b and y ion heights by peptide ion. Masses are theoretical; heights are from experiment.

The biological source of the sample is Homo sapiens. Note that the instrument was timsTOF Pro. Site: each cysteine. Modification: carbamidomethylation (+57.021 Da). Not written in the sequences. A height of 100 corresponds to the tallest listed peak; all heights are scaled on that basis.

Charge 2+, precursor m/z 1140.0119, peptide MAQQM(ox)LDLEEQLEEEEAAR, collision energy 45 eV
331.143 33 [b3]
446.236 61 [y4]
575.278 75 [y5]
704.321 100 [y6]
719.321 5 [b6]
833.364 24 [y7]
834.348 48 [b7]
946.448 45 [y8]
947.432 54 [b8]
1074.506 34 [y9]
1076.475 31 [b9]
1203.549 16 [y10]
1205.518 40 [b10]
1332.591 23 [y11]
1333.576 16 [b11]
1445.675 36 [y12]

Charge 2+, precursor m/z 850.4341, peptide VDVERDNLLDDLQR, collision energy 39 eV
416.262 100 [y3]
531.289 65 [y4]
599.315 74 [b5]
714.342 31 [b6]
759.400 25 [y6]
941.469 57 [b8]
986.527 42 [y8]
1101.553 27 [y9]
1169.580 74 [b10]
1284.607 30 [b11]

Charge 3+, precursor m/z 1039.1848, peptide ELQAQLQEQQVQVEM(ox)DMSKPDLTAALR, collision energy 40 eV
243.134 58 [b2]
371.193 67 [b3]
442.230 40 [b4]
531.325 53 [y5]
570.288 58 [b5]
644.409 22 [y6]
683.372 47 [b6]
732.863 69 [y13²⁺]
797.384 58 [y14²⁺]
811.431 51 [b7]
856.489 60 [y8]
910.948 86 [y16²⁺]
940.473 29 [b8]
960.482 79 [y17²⁺]
1024.511 57 [y18²⁺]
1088.541 78 [y19²⁺]
1130.533 100 [b19²⁺]
1153.062 46 [y20²⁺]
1196.591 26 [b10]
1217.091 77 [y21²⁺]
1273.633 71 [y22²⁺]
1337.662 43 [y23²⁺]
1373.181 35 [y24²⁺]

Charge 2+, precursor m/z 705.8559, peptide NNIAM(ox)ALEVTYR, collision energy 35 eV
229.093 26 [b2]
338.182 45 [y2]
342.177 59 [b3]
413.214 52 [b4]
439.230 46 [y3]
538.298 55 [y4]
560.250 42 [b5]
631.287 18 [b6]
667.341 100 [y5]
780.425 84 [y6]
851.462 62 [y7]
873.413 21 [b8]
998.498 34 [y8]
1069.535 79 [y9]
1073.530 33 [b10]
1182.619 67 [y10]

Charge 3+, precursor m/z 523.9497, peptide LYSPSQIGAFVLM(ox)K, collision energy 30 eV
277.155 65 [b2]
294.148 55 [y2]
364.187 62 [b3]
407.232 26 [y3]
506.301 68 [y4]
548.271 31 [b5]
555.305 15 [y10²⁺]
653.369 100 [y5]
676.330 72 [b6]
724.406 48 [y6]
781.428 70 [y7]
894.512 55 [y8]